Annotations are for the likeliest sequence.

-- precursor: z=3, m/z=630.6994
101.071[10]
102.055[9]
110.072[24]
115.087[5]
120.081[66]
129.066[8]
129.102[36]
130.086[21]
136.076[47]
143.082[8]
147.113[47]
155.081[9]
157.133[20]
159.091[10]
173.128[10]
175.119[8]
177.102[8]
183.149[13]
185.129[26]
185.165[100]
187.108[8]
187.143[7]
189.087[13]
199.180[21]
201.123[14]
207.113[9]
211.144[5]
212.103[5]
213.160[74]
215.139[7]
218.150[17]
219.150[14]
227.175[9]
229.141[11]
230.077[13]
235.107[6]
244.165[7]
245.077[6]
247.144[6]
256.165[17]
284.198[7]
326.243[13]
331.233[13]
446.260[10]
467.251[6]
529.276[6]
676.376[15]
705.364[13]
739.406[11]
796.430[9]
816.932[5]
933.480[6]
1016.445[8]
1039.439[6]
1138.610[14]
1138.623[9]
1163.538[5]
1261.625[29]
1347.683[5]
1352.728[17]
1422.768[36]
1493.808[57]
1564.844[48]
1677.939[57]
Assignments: y1 = 147.113; y2 = 218.150; y3 = 331.233; y4 = 446.260; y10 = 1138.623; y13++ = 676.376; y14 = 1422.768; y15 = 1493.808; y16 = 1564.844; y17 = 1677.939; b2 = 213.160; b3 = 326.243; y1-H2O = 129.102; y1-NH3 = 130.086; y2-NH3 = 201.123; a2 = 185.165; internal-AA-CO = 115.087; internal-AG = 129.066; internal-AA = 143.082; internal-LA-CO = 157.133; internal-LA = 185.129; internal-VS = 187.108; internal-LI-CO = 199.180; internal-LI = 227.175; internal-LAA = 256.165; internal-VLA = 284.198; imm Q = 101.071; imm H = 110.072
Plausible peptides: {"IVLAAAGGVSHNQLIDLAK": 0.99}
Molecular formula: C84H144N24O25
Monoisotopic mass: 1889.0734 Da
Backbone bonds with an ion: 10 of 18
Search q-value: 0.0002
From protein: Mitochondrial-processing peptidase subunit beta (pmpcb, Q5EB15)
Location: 225-243
Taxon: Danio rerio

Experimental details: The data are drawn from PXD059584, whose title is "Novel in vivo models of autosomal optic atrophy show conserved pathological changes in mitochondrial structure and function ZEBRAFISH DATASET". The sample analysed here came from Danio rerio. Proteins were subjected to digestion with trypsin. These spectra were measured on Q Exactive. Multiply charged fragments may be listed at their singly charged m/z, since the data were charge-deconvoluted.